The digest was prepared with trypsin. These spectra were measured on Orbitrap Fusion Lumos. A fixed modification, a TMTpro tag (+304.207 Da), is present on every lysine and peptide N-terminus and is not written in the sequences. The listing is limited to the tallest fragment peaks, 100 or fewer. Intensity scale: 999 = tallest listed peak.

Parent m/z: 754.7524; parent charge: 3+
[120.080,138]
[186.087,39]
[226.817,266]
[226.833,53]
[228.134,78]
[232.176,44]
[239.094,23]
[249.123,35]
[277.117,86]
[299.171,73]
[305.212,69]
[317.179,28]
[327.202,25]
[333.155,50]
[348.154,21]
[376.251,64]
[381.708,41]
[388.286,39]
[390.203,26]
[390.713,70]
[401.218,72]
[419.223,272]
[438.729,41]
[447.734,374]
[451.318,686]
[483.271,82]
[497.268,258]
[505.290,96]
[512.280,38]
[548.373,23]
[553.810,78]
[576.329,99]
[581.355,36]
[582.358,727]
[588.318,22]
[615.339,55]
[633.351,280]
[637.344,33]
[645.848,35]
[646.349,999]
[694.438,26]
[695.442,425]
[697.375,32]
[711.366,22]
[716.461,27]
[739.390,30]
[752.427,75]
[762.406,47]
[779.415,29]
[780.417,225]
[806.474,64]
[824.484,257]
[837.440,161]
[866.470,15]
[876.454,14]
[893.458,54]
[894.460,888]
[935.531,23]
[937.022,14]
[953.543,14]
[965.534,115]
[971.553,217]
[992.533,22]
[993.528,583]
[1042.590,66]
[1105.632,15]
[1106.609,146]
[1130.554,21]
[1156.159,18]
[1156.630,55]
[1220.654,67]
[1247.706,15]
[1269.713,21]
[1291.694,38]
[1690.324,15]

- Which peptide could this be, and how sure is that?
  AEAGFGGVLNAFELMK - confident, 99%

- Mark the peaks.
  - y(1), 451.32
- y(2), 582.36
- y(3), 695.44
- y(4), 824.48
- y(5), 971.55
- y(6), 1042.59
- y(7), 1156.63
- y(8), 1269.71
- b(1), 376.25
- b(2), 505.29
- b(3), 576.33
- b(4), 633.35
- b(5), 780.42
- b(6), 837.44
- b(7), 894.46
- b(8), 993.53
- b(9), 1106.61
- b(10), 1220.65
- b(11), 1291.69
- y(4)-H2O, 806.47
- y(5)-H2O, 953.54
- b(4)-H2O, 615.34
- b(5)-H2O, 762.41
- b(7)-H2O, 876.45
- a(5), 752.43
- a(7), 866.47
- a(8), 965.53
- internal NA, 186.09
- internal LN, 228.13
- internal FE-CO, 249.12
- internal FE, 277.12
- internal LNA, 299.17
- internal VLN, 327.20
- internal NAF, 333.16
- internal AFE, 348.15
- internal FEL, 390.20
- Imm-F, 120.08
- tag ion, 305.21

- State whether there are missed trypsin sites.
  None.